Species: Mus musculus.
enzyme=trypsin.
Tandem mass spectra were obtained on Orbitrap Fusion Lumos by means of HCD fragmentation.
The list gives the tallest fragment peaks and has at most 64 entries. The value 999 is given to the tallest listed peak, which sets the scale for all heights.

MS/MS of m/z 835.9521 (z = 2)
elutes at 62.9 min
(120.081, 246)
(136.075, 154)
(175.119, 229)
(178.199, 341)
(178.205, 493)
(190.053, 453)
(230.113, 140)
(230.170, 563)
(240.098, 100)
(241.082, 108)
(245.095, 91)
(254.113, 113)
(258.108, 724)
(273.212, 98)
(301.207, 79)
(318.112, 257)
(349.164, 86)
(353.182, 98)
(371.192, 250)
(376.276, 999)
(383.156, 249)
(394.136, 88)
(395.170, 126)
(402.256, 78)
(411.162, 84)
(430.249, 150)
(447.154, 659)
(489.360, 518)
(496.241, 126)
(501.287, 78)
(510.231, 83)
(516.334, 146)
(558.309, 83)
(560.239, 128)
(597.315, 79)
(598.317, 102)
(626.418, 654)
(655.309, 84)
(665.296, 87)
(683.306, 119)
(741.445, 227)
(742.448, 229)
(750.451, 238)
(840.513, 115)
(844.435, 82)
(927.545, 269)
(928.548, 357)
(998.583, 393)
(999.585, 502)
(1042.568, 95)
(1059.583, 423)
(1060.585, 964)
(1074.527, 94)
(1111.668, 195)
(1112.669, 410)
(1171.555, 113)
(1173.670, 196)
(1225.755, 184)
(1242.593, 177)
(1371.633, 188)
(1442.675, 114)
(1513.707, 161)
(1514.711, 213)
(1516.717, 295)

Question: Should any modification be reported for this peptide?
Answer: Yes. Modification list: acetylation on the N-terminus, oxidation on M1 and a TMT 6/10/11-plex tag on K12.

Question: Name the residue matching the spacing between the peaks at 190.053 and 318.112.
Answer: It works out to 128.059, which fits glutamine (Q) (residue mass 128.059).

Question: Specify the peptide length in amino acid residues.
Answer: 12 residues in total.

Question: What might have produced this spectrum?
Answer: (ac)-M(ox)QEIIASVDHIK(tmt) (firm)

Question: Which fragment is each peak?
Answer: y1 at 376.276, y2 at 489.360, y3 at 626.418, y4 at 741.445, y5 at 840.513, y6 at 927.545, y7 at 998.583, y8 at 1111.668, b1 at 190.053, b2 at 318.112, b3 at 447.154, b4 at 560.239, b2-CH4SO at 254.113, b3-CH4SO at 383.156, b4-CH4SO at 496.241, b5-H2O at 655.309, internal-QEI-H2O at 353.182, internal-QEI at 371.192, whole tag at 230.170

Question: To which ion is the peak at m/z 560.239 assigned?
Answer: The identity of the m/z 560.239 peak is b4: the first 4 residues (MQEI), charge 1+.

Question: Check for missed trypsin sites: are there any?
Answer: None.